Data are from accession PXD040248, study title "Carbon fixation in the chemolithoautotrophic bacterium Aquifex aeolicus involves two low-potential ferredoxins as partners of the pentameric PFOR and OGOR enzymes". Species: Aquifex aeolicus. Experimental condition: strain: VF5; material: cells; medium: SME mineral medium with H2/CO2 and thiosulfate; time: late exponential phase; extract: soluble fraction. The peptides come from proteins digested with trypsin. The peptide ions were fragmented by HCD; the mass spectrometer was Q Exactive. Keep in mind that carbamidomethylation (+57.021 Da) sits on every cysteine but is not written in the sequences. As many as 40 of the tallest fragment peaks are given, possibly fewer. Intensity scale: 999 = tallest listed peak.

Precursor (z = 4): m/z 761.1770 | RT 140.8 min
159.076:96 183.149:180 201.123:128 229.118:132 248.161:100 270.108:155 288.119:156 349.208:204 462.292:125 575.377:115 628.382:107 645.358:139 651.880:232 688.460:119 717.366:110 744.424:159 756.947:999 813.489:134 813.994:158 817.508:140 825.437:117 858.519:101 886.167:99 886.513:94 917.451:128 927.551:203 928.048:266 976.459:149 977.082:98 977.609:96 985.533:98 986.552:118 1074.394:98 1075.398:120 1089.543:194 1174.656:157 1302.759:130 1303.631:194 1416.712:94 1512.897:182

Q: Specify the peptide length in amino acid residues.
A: A total of 28 residues.

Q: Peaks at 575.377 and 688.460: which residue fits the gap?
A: Gap 113.083: leucine or isoleucine (L/I), residue mass 113.084.

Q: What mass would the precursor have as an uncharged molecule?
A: Computed: 3040.679 Da. Method: (m/z − 1.00728) × 4.

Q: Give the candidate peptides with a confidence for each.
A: GTEVSGTKDTLVDLIPIKEEVELLITTK (99%)

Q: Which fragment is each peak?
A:
248.161	y2
349.208	y3
462.292	y4
575.377	y5
688.460	y6
817.508	y7
1174.656	y10
1302.759	y11
651.880	y11++
1512.897	y13
756.947	y13++
813.489	y14++
927.551	y16++
977.082	y17++
159.076	b2
288.119	b3
976.459	b10
1089.543	b11
1303.631	b13
1416.712	b14
270.108	b3-H2O
201.123	internal EV-CO
229.118	internal EV
813.994	y14++ isotope
928.048	y16++ isotope

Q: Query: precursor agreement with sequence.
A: Theoretical m/z 761.1772; mass error -0.2 ppm.